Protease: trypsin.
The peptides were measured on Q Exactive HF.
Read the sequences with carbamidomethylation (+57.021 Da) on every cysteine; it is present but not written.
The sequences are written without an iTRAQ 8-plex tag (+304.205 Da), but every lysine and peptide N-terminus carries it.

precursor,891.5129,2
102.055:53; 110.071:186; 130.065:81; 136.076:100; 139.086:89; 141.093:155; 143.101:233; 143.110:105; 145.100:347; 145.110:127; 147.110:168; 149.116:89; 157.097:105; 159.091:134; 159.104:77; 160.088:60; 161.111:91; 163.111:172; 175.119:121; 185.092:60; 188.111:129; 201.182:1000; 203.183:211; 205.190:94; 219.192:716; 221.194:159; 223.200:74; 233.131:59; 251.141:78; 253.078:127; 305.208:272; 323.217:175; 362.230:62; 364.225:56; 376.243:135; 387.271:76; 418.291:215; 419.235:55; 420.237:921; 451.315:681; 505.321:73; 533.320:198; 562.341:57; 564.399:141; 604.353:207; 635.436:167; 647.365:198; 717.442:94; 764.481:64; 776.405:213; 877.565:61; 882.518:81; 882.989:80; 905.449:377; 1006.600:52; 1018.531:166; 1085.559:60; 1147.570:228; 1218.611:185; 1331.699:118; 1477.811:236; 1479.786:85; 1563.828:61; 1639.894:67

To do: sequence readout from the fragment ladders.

A neutral mass of 1781.011 Da follows from the precursor at m/z 891.5129 with charge 2+.

y series, read from the C-terminus, starting from water plus a proton (19.018):
y1 451.315: +432.297 = K(+304.21)
y2 564.399: +113.084 = L/I
y3 635.436: +71.037 = A
y4 764.481: +129.045 = E
y5 877.565: +113.084 = L/I
y6 1006.600: +129.035 = E
What is left from the last y ion to MH+: 775.42 = an unresolved gap

With a proton (1.007) as the starting point, the b ladder from the N-terminus reads:
b1 420.237: +419.230 = D with the terminal +304.21
b2 533.320: +113.083 = L/I
b3 647.365: +114.045 = N
b4 776.405: +129.040 = E
b5 905.449: +129.044 = E
b6 1018.531: +113.082 = L/I
b7 1147.570: +129.039 = E
b8 1218.611: +71.041 = A
b9 1331.699: +113.088 = L/I
From: last b ion; to: whole peptide (MH+ - H2O); difference: 432.31 = K(+304.21)

The matched peptide reads DLNEELEALK and has a calculated mass of 1781.003 Da. These steps cannot tell L from I.

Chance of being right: 99%
Fragment annotation:
102.055	Imm-E
420.237	b1
451.315	y1
505.321	a2
533.320	b2
564.399	y2
635.436	y3
647.365	b3
764.481	y4
776.405	b4
877.565	y5
882.989	parent-NH3^2
905.449	b5
1006.600	y6
1018.531	b6
1147.570	b7
1218.611	b8
1331.699	b9